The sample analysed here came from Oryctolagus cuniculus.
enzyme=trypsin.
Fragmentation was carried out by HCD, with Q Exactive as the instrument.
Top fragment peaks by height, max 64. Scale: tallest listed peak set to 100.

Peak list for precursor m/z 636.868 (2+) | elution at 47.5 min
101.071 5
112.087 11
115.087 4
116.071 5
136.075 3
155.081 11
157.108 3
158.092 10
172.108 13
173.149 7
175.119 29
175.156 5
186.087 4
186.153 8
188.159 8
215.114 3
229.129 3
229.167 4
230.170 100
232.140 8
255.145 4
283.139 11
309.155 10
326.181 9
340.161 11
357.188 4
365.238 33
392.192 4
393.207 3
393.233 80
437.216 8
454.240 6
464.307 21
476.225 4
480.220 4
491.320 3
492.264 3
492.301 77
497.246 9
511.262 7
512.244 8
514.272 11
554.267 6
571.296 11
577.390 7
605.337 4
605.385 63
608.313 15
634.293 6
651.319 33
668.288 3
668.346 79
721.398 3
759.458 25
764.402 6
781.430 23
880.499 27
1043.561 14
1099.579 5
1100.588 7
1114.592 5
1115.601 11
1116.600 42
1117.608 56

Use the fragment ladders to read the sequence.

Precursor at m/z 636.868 and 2+, hence neutral mass 1271.721 Da.

For the y series, read from the C-terminus and start from water plus a proton (19.018):
y1 175.119: +156.101 = R
y2 232.140: +57.021 = G
y ion 514.272: +282.132 = residues not identified by this step
y ion 571.296: +57.024 = G
y ion 668.346: +97.050 = P
y ion 781.430: +113.084 = L/I
y ion 880.499: +99.069 = V
What is left from the last y ion to MH+: 392.23 = Y with the terminal +229.16

b-ion ladder, read starting at the N-terminus, from a single proton (1.007):
b1 393.233: +392.226 = Y with the terminal +229.16
b2 492.301: +99.068 = V
b3 605.385: +113.084 = L/I
b5 759.458: +154.073 = maybe G + P; order not shown

These steps get as far as [TMT6plex]-YVLPG[282.132 Da]GR, leaving the gaps open. L = Leu or Ile.

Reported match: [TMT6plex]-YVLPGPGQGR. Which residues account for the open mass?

- PGQ: calculated 282.133, observed 282.132
Whole peptide: calculated 1271.719 Da, measured 1271.721.

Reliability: very high, 99%
Marked peaks:
- 101.071: Imm-Q
- 112.087: Imm-R-NH3
- 136.075: Imm-Y
- 155.081: internal PG
- 157.108: y_1-H2O
- 158.092: y_1-NH3
- 175.119: y_1
- 186.087: internal GQ
- 215.114: y_2-NH3
- 230.170: intact tag
- 232.140: y_2
- 283.139: internal PGQ
- 309.155: internal PGPG
- 340.161: internal GPGQ
- 365.238: a_1
- 393.233: b_1
- 437.216: internal PGPGQ
- 464.307: a_2
- 492.301: b_2
- 497.246: y_5-NH3
- 514.272: y_5
- 554.267: y_6-NH3
- 571.296: y_6
- 577.390: a_3
- 605.385: b_3
- 651.319: y_7-NH3
- 668.346: y_7
- 759.458: b_5
- 764.402: y_8-NH3
- 781.430: y_8
- 880.499: y_9